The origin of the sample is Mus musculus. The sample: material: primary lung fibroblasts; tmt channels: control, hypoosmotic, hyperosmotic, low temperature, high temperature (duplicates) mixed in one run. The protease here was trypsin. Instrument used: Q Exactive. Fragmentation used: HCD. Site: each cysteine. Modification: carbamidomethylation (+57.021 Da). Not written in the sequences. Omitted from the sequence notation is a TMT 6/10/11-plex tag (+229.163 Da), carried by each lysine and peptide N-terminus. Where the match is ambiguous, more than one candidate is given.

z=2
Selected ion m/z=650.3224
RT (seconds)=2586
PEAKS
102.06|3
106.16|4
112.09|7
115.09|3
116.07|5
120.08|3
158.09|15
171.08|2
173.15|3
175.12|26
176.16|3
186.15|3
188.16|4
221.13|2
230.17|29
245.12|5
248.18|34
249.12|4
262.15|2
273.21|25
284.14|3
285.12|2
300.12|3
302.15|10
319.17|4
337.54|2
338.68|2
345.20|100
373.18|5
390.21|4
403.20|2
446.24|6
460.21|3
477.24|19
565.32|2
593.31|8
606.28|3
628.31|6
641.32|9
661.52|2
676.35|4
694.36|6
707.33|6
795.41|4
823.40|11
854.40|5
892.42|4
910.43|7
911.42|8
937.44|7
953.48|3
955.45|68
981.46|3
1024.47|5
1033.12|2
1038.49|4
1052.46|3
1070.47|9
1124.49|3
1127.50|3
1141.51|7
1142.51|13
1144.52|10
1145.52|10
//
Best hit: N[+0.9840]TFTESAGSR [secure]
PTMs: deamidation on N1; Elemental formula: C51[13C]4H87N14[15N]O21; Intensity explained: 69%; Backbone bonds with an ion: 9 of 9; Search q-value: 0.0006; Neutral mass: 1298.630 Da; Residues the ladder does not order: none
Fragment annotation:
- 175.12: y1 +R
- 262.15: y2 +S
- 319.17: y3 +G
- 390.21: y4 +A
- 477.24: y5 +S
- 606.28: y6 +E
- 707.33: y7 +T
- 854.40: y8 +F
- 955.45: y9 +T
- 345.20: b1 +N[+0.9840]
- 446.24: b2 +T
- 593.31: b3 +F
- 694.36: b4 +T
- 823.40: b5 +E
- 910.43: b6 +S
- 981.46: b7 +A
- 1038.49: b8 +G
- 158.09: y1-NH3
- 245.12: y2-NH3
- 302.15: y3-NH3
- 373.18: y4-NH3
- 460.21: y5-NH3
- 937.44: y9-H2O
- 676.35: b4-H2O
- 892.42: b6-H2O
- 565.32: a3
- 795.41: a5
- 953.48: a7
- 641.32: parent-H2O^2+
- 221.13: int. TF-CO
- 249.12: int. TF
- 102.06: immonium E
- 112.09: immonium R-NH3
- 120.08: immonium F
- 230.17: intact tag